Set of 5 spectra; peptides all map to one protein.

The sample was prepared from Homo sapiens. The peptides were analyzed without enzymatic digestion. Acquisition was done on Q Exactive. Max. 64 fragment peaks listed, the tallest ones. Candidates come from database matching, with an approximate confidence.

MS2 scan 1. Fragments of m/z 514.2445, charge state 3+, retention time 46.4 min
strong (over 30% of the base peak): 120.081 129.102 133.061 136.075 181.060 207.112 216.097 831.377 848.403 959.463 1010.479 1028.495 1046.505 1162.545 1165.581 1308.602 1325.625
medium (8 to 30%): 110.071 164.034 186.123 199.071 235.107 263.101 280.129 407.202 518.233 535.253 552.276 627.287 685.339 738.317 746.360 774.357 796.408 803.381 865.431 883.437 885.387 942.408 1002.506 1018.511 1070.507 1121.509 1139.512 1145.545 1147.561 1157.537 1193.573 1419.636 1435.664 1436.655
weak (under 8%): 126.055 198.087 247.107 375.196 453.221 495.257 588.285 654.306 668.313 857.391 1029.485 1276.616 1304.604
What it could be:
1) SQYSRYGFGKSFN - 99%
Fragment ions:
120.081 → immonium F
1325.625 → y11
216.097 → b2
136.075 → immonium Y
133.061 → y1
1308.602 → y11-17
280.129 → y2
1157.537 → b10-17
552.276 → y5
407.202 → int. YSR
1436.655 → y12-17
263.101 → y2-17
199.071 → b2-17
1435.664 → y12-18
1145.545 → y10-17
535.253 → y5-17
198.087 → b2-18
495.257 → y4
654.306 → y11-18^2

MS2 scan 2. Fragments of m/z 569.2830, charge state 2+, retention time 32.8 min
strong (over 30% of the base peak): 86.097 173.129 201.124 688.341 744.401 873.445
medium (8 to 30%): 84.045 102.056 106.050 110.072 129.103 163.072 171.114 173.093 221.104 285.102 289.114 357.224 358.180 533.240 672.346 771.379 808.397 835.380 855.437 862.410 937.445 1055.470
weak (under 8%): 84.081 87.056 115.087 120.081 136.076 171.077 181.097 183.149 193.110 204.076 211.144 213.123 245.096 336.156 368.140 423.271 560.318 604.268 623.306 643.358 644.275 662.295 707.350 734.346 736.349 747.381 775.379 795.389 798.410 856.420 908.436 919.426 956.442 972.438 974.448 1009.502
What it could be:
1) SLETM[Oxidation]RQLGS - 99%
Fragment ions:
173.129 → a2
873.445 → y8-64
86.097 → immonium L/I
201.124 → b2
744.401 → y7-64
937.445 → y8
808.397 → y7
862.410 → b7
102.056 → immonium E
84.045 → immonium E-18
106.050 → y1
163.072 → y2
919.426 → y8-18
734.346 → b6
707.350 → y6
560.318 → y5
798.410 → b7-64
643.358 → y6-64

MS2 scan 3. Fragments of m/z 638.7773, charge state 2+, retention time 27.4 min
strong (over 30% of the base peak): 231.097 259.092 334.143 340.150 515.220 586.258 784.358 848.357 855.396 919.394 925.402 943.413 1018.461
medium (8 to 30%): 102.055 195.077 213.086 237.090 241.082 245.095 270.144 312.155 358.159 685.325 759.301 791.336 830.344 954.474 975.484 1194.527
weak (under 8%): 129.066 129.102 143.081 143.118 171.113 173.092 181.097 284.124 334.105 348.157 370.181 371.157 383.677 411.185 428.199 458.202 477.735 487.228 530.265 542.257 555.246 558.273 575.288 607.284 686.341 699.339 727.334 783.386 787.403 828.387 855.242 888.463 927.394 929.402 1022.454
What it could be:
1) EEVAGGREDPM[Oxidation]A - 99%
Fragment ions:
919.394 → y9
848.357 → y8
259.092 → b2
925.402 → b9-18
855.396 → y9-64
943.413 → b9
784.358 → y8-64
334.143 → y3
340.150 → b3-18
1018.461 → y10
231.097 → a2
241.082 → b2-18
830.344 → y8-18
358.159 → b3
102.055 → a1
245.095 → int. PM[Oxidation]
270.144 → y3-64
791.336 → y7
237.090 → y2
213.086 → int. DP
143.118 → int. VA-28
828.387 → b8
458.202 → int. GRED
411.185 → b4-18
699.339 → b7
173.092 → y2-64
1022.454 → b10-18
171.113 → int. VA
727.334 → y7-64
129.066 → int. AG

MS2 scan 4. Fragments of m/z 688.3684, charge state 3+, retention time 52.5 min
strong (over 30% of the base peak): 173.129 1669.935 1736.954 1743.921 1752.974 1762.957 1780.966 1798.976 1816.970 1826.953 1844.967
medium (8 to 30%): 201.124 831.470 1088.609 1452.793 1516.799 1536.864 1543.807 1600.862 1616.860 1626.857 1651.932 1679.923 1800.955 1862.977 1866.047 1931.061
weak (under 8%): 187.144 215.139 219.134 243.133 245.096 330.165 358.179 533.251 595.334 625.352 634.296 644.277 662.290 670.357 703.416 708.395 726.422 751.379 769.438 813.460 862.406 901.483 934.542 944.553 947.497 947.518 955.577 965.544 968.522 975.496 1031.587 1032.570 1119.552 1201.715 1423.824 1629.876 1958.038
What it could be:
1) SLETM[Oxidation]RQLGSLQRLNTLS - 99%
Fragment ions:
173.129 → a2
1816.970 → a16
1798.976 → y16-64
1844.967 → b16
1780.966 → b16-64
1826.953 → b16-18
1743.921 → b15
1669.935 → y15-64
1679.923 → b15-64
1862.977 → y16
1088.609 → y10
201.124 → b2
1516.799 → b13
831.470 → y7
1452.793 → b13-64
1629.876 → b14
1031.587 → y9
975.496 → b8
703.416 → y6
944.553 → y8
219.134 → y2
947.497 → a8
813.460 → y7-18
330.165 → b3
1958.038 → b17
1119.552 → b10
968.522 → b9-64
670.357 → b6-64
862.406 → b7
533.251 → int. TM[Oxidation]RQ

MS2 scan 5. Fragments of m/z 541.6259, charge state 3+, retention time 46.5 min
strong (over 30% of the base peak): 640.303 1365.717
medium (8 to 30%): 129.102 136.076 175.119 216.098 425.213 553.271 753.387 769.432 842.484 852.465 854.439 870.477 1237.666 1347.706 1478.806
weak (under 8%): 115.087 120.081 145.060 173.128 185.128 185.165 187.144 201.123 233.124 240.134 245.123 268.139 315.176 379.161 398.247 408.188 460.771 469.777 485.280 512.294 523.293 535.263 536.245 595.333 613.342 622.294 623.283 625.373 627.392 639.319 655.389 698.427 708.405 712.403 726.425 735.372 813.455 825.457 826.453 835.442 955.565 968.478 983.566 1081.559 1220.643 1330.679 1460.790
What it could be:
1) GSLQRLNTLSQYSR - 99%
Fragment ions:
640.303 → y5
1365.717 → y11
1478.806 → y12
852.465 → b8-18
870.477 → b8
753.387 → y6
553.271 → y4
425.213 → y3
842.484 → a8
769.432 → b7
136.076 → immonium Y
1347.706 → y11-18
1237.666 → y10
854.439 → y7
175.119 → y1
216.098 → int. NT
173.128 → int. SL-28
968.478 → y8
536.245 → y4-17
1460.790 → y12-18
655.389 → b6
240.134 → b3-18
623.283 → y5-17
622.294 → y5-18
408.188 → y3-17
145.060 → b2
1220.643 → y10-17
245.123 → y2-17
955.565 → a9
1081.559 → y9
512.294 → int. QRLN
201.123 → int. SL
983.566 → b9
379.161 → int. SQY
627.392 → a6
535.263 → y4-18
735.372 → y6-18
398.247 → int. LQR
485.280 → int. SLQR

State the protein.
Ameloblastin (AMBN, Q9NP70).

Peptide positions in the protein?
SLETMRQLGS (43-52), SLETMRQLGSLQRLNTLS (43-60), GSLQRLNTLSQYSR (51-64), SQYSRYGFGKSFN (60-72), EEVAGGREDPMA (263-274).

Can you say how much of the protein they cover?
Of the 447 residues in the protein, the peptides cover 42, or 9%.